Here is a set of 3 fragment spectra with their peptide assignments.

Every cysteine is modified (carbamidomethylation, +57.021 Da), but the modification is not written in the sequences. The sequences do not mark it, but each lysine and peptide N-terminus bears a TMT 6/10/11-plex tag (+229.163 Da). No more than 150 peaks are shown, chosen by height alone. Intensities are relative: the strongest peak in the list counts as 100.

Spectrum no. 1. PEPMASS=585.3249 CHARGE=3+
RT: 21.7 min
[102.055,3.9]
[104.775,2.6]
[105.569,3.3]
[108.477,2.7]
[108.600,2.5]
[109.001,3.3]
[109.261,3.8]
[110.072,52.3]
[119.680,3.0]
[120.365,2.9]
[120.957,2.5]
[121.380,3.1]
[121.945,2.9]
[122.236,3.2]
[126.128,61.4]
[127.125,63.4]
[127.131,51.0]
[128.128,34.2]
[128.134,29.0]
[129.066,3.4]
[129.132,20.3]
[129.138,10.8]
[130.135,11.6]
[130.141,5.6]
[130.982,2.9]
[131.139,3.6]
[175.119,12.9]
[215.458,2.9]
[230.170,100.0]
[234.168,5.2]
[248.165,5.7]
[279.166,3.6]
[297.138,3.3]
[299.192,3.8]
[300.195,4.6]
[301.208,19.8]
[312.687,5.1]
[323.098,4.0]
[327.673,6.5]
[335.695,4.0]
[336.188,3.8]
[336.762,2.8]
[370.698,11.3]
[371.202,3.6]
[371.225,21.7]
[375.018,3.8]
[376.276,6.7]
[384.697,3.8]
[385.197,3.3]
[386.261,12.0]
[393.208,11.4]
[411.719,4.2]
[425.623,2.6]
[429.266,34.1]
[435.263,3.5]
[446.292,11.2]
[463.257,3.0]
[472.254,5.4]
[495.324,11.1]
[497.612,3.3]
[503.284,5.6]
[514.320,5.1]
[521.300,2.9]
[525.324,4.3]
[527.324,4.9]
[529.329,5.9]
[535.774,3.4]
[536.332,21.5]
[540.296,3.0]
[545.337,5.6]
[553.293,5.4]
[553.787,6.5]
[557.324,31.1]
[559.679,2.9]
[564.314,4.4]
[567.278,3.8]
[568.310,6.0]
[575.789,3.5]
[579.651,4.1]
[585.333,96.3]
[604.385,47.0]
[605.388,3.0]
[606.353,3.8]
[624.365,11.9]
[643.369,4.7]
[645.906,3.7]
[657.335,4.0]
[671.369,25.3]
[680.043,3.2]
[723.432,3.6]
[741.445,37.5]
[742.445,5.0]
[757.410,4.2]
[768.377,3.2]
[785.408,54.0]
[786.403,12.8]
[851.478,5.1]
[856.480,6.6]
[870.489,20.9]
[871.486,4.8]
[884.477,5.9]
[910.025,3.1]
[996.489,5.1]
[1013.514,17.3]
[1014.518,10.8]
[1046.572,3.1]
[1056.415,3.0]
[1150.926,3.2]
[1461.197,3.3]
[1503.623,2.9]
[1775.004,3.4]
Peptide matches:
1. AQQNNVEHKVE	0.99
Backbone bonds with an ion: 8 of 10
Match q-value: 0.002
Termini: one end was not made by the enzyme
Residues whose order the peaks leave open: K9-E11
Assignments: imm E (102.055), imm H (110.072), tag reporter (126.128), tag reporter (127.125), tag reporter (127.131), tag reporter (128.128), tag reporter (128.134), tag reporter (129.132), tag reporter (129.138), tag reporter (130.135), tag reporter (130.141), tag reporter (131.139), intact tag (230.170), b1 (301.208), y4 2+ (371.225), b2 (429.266), int. HK (495.324), a3 (529.329), b3-NH3 (540.296), b3 (557.324), b8-NH3 2+ (567.278), b8 2+ (575.789), parent-NH3 3+ (579.651), y3 (604.385), y3 isotope (605.388), int. EHK-H2O (606.353), int. EHK (624.365), a4 (643.369), b4 (671.369), y4-H2O (723.432), y4 (741.445), y4 isotope (742.445), a5 (757.410), b5-NH3 (768.377), b5 (785.408), a6 (856.480), y5 (870.489), y5 isotope (871.486), b6 (884.477), b7-NH3 (996.489), b7 (1013.514), b7 isotope (1014.518)

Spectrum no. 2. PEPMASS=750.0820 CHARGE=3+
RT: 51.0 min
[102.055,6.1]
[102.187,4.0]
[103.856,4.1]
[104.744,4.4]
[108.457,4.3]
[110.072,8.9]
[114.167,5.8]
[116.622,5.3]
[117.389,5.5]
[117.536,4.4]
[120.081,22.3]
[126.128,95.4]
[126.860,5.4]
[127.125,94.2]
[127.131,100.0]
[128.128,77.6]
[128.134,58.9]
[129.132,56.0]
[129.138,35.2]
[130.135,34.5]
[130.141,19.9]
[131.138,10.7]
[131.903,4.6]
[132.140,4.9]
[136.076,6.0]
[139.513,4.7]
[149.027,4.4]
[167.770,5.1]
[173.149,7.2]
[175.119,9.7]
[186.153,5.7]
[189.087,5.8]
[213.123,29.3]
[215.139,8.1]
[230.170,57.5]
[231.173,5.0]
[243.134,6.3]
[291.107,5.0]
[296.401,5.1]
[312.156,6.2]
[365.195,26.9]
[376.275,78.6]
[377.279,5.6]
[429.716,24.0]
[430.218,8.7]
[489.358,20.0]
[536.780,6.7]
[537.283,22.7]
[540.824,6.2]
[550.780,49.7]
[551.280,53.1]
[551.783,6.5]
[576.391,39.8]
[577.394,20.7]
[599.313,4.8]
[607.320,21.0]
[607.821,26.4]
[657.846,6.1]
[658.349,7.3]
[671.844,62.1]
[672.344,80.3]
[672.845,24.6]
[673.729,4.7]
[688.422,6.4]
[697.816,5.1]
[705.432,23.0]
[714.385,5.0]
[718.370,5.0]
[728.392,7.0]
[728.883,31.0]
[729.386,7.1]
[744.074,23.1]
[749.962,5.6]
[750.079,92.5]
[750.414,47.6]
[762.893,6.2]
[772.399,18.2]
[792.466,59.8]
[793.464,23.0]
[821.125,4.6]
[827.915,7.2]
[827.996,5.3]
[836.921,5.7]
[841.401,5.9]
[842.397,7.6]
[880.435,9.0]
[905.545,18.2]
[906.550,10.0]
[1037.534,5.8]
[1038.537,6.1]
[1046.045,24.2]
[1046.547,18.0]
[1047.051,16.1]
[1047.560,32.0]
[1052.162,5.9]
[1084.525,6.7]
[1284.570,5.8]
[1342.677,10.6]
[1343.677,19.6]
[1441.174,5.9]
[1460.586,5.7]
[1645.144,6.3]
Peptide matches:
1. NNRDELELELSESLK at M+1	0.99
Backbone bonds with an ion: 10 of 14
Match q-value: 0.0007
Residues whose order the peaks leave open: N1-D4, L6-E7
Assignments: imm E (102.055), tag reporter (126.128), tag reporter (127.125), tag reporter (127.131), tag reporter (128.128), tag reporter (128.134), tag reporter (129.132), tag reporter (129.138), tag reporter (130.135), tag reporter (130.141), tag reporter (131.138), int. EL-CO (215.139), intact tag (230.170), intact tag isotope (231.173), int. EL (243.134), b4 2+ (365.195), y1 (376.275), y1 isotope (377.279), b5 2+ (429.716), b5 2+ isotope (430.218), y2 (489.358), b7 2+ (550.780), b7 2+ isotope (551.280), b7 2+ 2nd isotope (551.783), y3 (576.391), y3 isotope (577.394), b8 2+ (607.320), b8 2+ isotope (607.821), b9 2+ (671.844), b9 2+ isotope (672.344), b9 2+ 2nd isotope (672.845), y4 (705.432), b10 2+ (728.392), parent-NH3 3+ (744.074), b11-H2O 2+ (762.893), y5 (792.466), y5 isotope (793.464), b12-NH3 2+ (827.915), b5-NH3 (841.401), b5-NH3 isotope (842.397), y6 (905.545), y6 isotope (906.550), b9 (1342.677), b9 isotope (1343.677)

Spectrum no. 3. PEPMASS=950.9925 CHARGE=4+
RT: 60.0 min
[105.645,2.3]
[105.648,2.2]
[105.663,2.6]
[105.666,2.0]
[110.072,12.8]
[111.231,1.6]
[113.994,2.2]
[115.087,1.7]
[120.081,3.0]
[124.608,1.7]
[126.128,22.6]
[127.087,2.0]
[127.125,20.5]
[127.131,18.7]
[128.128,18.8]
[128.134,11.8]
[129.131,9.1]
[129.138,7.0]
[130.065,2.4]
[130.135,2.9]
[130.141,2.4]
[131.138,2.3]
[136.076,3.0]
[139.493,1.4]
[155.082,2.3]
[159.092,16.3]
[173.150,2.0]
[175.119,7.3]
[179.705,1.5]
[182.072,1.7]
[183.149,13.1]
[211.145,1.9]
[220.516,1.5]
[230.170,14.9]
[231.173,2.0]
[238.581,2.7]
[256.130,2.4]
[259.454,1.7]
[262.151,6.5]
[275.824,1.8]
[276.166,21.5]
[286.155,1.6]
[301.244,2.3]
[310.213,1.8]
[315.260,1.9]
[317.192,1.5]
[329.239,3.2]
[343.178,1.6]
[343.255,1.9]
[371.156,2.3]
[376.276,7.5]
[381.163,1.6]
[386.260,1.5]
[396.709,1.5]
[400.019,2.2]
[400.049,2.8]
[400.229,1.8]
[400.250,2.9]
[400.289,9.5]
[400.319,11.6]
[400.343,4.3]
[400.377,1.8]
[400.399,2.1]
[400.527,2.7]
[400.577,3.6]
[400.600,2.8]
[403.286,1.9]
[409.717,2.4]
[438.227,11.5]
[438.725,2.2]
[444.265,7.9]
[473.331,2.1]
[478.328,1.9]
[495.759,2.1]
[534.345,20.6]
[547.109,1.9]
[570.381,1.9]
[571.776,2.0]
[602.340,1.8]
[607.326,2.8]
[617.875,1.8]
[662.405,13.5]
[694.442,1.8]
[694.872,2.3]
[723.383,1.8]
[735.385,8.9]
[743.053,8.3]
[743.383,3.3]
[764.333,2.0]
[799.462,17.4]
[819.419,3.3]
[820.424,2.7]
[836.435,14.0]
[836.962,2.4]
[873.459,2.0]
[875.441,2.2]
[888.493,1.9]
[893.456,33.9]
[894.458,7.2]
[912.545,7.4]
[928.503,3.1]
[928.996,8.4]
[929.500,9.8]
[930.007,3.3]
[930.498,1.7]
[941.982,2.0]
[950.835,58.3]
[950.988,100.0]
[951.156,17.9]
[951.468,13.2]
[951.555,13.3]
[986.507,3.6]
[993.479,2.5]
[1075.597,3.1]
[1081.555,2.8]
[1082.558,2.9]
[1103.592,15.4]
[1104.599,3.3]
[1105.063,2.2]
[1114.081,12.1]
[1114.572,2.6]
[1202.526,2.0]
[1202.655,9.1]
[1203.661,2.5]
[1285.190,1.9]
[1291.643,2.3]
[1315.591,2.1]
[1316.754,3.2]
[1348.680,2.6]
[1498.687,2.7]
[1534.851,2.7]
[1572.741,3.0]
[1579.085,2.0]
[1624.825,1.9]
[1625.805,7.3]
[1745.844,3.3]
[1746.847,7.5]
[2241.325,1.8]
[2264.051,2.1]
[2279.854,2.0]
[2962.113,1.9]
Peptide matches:
1. VDYQTGPIVWGEPGTN[Deamidated]GQHAFYQLIHQGTK	0.90
Backbone bonds with an ion: 18 of 29
Residues whose order the peaks leave open: P7-I8, W10-E12, P13-T15, G17-H19, A20-F21, Y22-L24, G28-T29
Assignments: imm H (110.072), imm F (120.081), tag reporter (126.128), int. GP-CO (127.087), tag reporter (127.125), tag reporter (127.131), tag reporter (128.128), tag reporter (128.134), tag reporter (129.131), tag reporter (129.138), tag reporter (130.135), tag reporter (130.141), tag reporter (131.138), imm Y (136.076), int. GP (155.082), imm W (159.092), int. PI-CO (183.149), int. PI (211.145), intact tag (230.170), intact tag isotope (231.173), int. TGP (256.130), int. VW (286.155), a1 (301.244), int. PIV (310.213), b1 (329.239), int. VWG (343.178), int. PGTN[Deamidated] (371.156), y1 (376.276), y5 2+ (400.229), b2 (444.265), y3 (534.345), b3 (607.326), y4 (662.405), b4 (735.385), y18 3+ (743.053), y18 3+ isotope (743.383), y5 (799.462), b5 (836.435), b6-H2O (875.441), b6 (893.456), b6 isotope (894.458), y6 (912.545), y14 2+ (928.996), y14 2+ isotope (929.500), y14 2+ 2nd isotope (930.007), parent 4+ (950.988), y15 2+ (986.507), a8 (1075.597), b8 (1103.592), b8 isotope (1104.599), y18-H2O 2+ (1105.063), y18 2+ (1114.081), b9 (1202.655), b9 isotope (1203.661), y21-NH3 2+ (1291.643), y9 (1316.754), y11 (1534.851), b27-NH3 2+ (1625.805)

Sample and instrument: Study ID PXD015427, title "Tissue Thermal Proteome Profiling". The sample derives from Rattus norvegicus. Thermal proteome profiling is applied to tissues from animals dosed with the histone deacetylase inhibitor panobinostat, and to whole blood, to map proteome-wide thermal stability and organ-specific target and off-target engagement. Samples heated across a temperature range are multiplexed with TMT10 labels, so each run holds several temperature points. Peptides were generated by digestion with trypsin. The measurements used Q Exactive as the mass spectrometer and HCD for fragmentation.